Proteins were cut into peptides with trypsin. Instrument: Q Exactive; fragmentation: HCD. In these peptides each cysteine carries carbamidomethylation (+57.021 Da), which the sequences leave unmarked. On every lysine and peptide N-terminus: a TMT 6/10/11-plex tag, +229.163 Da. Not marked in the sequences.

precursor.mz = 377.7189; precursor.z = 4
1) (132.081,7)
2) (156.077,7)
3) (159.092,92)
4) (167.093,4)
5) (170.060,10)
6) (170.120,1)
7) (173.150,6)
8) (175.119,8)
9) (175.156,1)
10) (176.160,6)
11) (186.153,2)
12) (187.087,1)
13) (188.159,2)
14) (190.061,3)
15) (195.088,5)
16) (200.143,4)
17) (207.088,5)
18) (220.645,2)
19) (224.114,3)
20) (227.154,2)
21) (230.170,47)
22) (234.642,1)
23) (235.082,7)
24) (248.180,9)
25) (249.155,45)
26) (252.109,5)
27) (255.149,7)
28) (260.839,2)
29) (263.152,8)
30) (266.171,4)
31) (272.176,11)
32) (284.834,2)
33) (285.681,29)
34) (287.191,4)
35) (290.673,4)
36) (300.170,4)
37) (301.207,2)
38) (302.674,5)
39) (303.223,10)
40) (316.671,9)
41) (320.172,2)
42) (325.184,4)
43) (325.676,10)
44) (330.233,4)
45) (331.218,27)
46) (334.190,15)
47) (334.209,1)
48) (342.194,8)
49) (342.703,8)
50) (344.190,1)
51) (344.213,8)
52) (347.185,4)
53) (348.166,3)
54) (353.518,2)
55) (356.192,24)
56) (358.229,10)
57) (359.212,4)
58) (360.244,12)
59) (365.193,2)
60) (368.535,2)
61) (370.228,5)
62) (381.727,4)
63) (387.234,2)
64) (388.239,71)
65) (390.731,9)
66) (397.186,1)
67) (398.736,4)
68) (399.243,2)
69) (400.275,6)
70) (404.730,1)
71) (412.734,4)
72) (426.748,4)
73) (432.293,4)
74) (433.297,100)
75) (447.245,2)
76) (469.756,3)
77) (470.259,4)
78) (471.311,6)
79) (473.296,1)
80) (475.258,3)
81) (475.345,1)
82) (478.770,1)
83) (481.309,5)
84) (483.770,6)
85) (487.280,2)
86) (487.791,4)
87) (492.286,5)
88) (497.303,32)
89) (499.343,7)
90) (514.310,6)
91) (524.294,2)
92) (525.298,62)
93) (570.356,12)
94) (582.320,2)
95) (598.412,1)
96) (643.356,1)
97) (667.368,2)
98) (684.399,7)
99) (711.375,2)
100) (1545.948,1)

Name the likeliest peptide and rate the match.
TGHWLNHGK
Probability: 99%
Alternatives: nothing close

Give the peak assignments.
immonium W 159.092 | int. GH-28 167.093 | int. GH 195.088 | int. NH-28 224.114 | tag ion 230.170 | int. NH 252.109 | b_3^2 263.152 | int. WL-28 272.176 | y_3^2 285.681 | int. WL 300.170 | a_1 303.223 | b_1 331.218 | y_4-17^2 334.190 | y_4^2 342.703 | b_4-18^2 347.185 | b_4^2 356.192 | a_2 360.244 | int. LNH 365.193 | b_2-18 370.228 | b_2 388.239 | y_5-17^2 390.731 | y_5^2 399.243 | b_5^2 412.734 | y_2 433.297 | b_6^2 469.756 | b_6^2 iso1 470.259 | y_6-17^2 483.770 | y_6^2 492.286 | a_3 497.303 | b_3 525.298 | y_3 570.356 | y_4-17 667.368 | y_4 684.399 | b_4 711.375

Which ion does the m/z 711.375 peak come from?
m/z: 711.375 | Ion: b_4 | Description: the first 4 residues (TGHW), charge 1+